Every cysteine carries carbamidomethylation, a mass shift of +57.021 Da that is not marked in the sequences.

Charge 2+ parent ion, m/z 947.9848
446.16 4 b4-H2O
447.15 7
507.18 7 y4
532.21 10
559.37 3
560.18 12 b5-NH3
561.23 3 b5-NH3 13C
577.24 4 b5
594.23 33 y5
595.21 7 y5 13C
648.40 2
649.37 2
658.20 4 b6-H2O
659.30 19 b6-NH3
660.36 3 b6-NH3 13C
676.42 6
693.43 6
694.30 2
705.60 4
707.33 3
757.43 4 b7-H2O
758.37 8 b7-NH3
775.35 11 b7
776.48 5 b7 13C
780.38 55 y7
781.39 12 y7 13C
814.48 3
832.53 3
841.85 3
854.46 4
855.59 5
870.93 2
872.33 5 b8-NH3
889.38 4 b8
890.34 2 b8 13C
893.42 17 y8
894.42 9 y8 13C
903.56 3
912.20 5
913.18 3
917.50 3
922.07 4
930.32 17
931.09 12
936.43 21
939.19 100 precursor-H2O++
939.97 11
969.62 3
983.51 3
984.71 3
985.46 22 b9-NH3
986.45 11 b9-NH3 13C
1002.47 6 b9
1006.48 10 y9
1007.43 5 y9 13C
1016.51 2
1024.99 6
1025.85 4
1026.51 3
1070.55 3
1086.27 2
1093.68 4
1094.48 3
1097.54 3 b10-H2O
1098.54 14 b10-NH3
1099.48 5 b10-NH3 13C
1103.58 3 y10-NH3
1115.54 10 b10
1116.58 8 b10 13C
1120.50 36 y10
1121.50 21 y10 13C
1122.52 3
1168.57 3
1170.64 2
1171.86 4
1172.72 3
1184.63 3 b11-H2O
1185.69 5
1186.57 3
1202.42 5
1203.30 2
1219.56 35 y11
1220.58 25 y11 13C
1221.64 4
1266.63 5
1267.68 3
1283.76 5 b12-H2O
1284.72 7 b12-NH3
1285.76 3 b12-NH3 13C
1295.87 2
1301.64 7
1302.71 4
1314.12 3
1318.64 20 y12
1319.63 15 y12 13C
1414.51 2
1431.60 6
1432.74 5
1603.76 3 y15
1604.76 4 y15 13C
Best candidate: QYGDIVVNLISVSNMDK [almost certain]
Modified residues: none; Calculated mass: 1893.9506 Da; Share of listed intensity explained: 71%; Bond coverage: 9 of 16; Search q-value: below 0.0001; Precursor neutral mass: 1893.955 Da; Order not fixed by the main ion series: Q1-Y2, G3-I5, S11-V12, N14-K17

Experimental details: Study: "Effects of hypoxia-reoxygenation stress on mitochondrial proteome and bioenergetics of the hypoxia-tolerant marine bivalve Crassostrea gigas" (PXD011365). Source species: Magallana gigas. Cleavage enzyme: trypsin. Fragmentation = CID. Fragment masses are of low resolution, good to about 0.5 m/z.